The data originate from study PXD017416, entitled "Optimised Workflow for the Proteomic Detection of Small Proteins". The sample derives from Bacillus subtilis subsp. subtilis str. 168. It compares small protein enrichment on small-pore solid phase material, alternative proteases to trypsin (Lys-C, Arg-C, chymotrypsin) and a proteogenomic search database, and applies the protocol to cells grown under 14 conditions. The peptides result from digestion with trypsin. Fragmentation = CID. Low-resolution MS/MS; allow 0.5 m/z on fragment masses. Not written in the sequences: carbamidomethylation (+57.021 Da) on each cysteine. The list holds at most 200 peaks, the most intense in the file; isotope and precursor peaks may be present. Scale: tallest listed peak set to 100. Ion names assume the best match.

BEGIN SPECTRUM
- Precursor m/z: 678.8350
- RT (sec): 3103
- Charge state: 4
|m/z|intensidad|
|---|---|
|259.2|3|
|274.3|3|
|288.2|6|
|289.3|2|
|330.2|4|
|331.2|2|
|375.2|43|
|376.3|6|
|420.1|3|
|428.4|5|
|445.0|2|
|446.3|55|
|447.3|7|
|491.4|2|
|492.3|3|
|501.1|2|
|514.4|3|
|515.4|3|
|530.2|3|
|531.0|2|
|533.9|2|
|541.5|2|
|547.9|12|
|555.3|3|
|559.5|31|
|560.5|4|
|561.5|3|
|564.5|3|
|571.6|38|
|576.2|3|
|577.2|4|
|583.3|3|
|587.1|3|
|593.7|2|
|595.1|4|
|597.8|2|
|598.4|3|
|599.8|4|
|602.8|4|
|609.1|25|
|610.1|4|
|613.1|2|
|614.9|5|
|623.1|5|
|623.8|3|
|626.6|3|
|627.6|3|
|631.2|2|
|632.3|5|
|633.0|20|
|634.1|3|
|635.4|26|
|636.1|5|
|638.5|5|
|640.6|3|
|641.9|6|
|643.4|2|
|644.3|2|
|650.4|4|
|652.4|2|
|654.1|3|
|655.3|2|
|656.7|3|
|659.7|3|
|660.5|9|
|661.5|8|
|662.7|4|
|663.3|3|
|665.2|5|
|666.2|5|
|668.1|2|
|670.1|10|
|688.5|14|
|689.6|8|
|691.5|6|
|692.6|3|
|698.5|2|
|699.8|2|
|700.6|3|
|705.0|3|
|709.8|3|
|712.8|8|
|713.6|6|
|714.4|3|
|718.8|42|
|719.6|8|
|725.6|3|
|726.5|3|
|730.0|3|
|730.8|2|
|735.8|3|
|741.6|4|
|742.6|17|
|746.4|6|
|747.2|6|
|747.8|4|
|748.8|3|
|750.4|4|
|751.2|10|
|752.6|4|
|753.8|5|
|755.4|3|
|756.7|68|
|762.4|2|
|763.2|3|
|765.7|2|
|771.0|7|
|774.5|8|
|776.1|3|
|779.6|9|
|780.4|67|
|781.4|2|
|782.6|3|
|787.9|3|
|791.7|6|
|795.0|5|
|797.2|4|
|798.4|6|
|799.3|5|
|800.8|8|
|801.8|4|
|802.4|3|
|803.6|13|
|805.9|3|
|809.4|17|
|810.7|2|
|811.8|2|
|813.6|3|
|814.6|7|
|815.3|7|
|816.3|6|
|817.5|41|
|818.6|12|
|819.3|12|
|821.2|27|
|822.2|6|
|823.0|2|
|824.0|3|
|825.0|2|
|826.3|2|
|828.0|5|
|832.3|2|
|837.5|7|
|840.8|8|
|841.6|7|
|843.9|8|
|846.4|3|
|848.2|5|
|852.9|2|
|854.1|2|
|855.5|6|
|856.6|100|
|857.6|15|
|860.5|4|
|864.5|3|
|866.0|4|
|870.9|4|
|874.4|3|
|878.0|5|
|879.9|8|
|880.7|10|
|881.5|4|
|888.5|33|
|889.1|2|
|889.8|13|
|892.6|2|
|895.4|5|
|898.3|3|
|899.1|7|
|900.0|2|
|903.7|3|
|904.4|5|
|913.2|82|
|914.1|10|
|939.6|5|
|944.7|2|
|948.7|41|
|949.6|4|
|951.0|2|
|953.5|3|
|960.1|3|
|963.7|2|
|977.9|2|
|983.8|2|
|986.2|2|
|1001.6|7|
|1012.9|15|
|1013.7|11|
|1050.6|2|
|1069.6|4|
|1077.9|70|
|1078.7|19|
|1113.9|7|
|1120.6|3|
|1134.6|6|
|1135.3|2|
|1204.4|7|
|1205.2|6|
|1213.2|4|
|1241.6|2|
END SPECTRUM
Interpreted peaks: y2 +LR at 288.2; y3 +S at 375.2; y4 +A at 446.3; y5 +L at 559.5; y6 +E at 688.5; y7 +Q(deam) at 817.5; y8 +A at 888.5; y9 +I at 1001.6; b14 2+ at 821.2; b14 3+ at 547.9; b15 2+ +A at 856.6; b15 3+ at 571.6; b16 2+ +I at 913.2; b16 3+ at 609.1; b17 2+ +A at 948.7; b17 3+ at 633.0; b18 2+ +Q(deam) at 1012.9; b19 2+ +E at 1077.9; b19 3+ at 718.8; b21 3+ +LA at 780.4; b22 3+ +S at 809.4; b20 3+ or b13 2+ at 756.7; y3 isotope at 376.3; y4 isotope at 447.3; y5 isotope at 560.5; y6 isotope at 689.6; y7 isotope at 818.6
Candidate: MVMKKESFSPSEMQAIAQ(deam)ELASLR
Match confidence: 95%
Calculated mass: 2711.3332 Da | Share of listed intensity explained: 53% | Bonds covered: 9 of 23 | Protein's organism: Bacillus subtilis | Observed mass: 2711.311 Da